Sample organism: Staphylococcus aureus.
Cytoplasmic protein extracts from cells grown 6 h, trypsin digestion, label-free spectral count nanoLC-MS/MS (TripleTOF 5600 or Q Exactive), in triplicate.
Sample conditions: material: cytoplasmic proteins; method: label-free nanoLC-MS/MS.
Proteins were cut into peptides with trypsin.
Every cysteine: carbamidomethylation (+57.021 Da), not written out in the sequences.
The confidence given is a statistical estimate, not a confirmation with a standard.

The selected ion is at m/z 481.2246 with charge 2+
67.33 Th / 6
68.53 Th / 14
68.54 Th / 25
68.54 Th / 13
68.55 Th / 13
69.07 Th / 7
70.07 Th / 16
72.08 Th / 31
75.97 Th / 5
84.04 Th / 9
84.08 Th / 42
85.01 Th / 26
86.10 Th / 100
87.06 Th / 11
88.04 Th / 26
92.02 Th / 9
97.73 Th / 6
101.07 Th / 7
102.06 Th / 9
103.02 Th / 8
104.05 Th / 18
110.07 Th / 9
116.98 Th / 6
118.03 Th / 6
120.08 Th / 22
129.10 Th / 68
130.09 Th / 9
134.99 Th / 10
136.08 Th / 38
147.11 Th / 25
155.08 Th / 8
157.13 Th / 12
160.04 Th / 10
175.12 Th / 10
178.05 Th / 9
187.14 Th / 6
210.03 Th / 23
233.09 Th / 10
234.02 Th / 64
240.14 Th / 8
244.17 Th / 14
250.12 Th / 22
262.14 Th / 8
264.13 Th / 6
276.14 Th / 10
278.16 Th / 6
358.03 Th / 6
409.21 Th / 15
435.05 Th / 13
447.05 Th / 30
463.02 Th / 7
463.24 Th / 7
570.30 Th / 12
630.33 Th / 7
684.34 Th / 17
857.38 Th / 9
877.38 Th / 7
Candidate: NYFQFDK
Certainty: good
Not ruled out: none found
Modified residues: none | Calculated monoisotopic mass: 960.4341 Da | Error: +0.5 ppm | Bonds covered: 4 of 6 | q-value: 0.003 | Stretches of unproven order: N1-Y2, F3-Q4
Fragment ions:
67.33 Th / 6 <none>
68.53 Th / 14 <none>
68.54 Th / 25 <none>
68.54 Th / 13 <none>
68.55 Th / 13 <none>
69.07 Th / 7 <none>
70.07 Th / 16 <none>
72.08 Th / 31 <none>
75.97 Th / 5 <none>
84.04 Th / 9 <Q-NH3 immonium>
84.08 Th / 42 <K-NH3 immonium>
85.01 Th / 26 <none>
86.10 Th / 100 <none>
87.06 Th / 11 <a1>
88.04 Th / 26 <D immonium>
92.02 Th / 9 <none>
97.73 Th / 6 <none>
101.07 Th / 7 <Q immonium>
102.06 Th / 9 <none>
103.02 Th / 8 <none>
104.05 Th / 18 <none>
110.07 Th / 9 <none>
116.98 Th / 6 <none>
118.03 Th / 6 <none>
120.08 Th / 22 <F immonium>
129.10 Th / 68 <y1-H2O>
130.09 Th / 9 <y1-NH3>
134.99 Th / 10 <none>
136.08 Th / 38 <Y immonium>
147.11 Th / 25 <y1>
155.08 Th / 8 <none>
157.13 Th / 12 <none>
160.04 Th / 10 <none>
175.12 Th / 10 <none>
178.05 Th / 9 <none>
187.14 Th / 6 <none>
210.03 Th / 23 <none>
233.09 Th / 10 <none>
234.02 Th / 64 <none>
240.14 Th / 8 <none>
244.17 Th / 14 <none>
250.12 Th / 22 <a2>
262.14 Th / 8 <y2>
264.13 Th / 6 <none>
276.14 Th / 10 <none>
278.16 Th / 6 <none>
358.03 Th / 6 <none>
409.21 Th / 15 <y3>
435.05 Th / 13 <none>
447.05 Th / 30 <none>
463.02 Th / 7 <none>
463.24 Th / 7 <none>
570.30 Th / 12 <none>
630.33 Th / 7 <none>
684.34 Th / 17 <y5>
857.38 Th / 9 <none>
877.38 Th / 7 <none>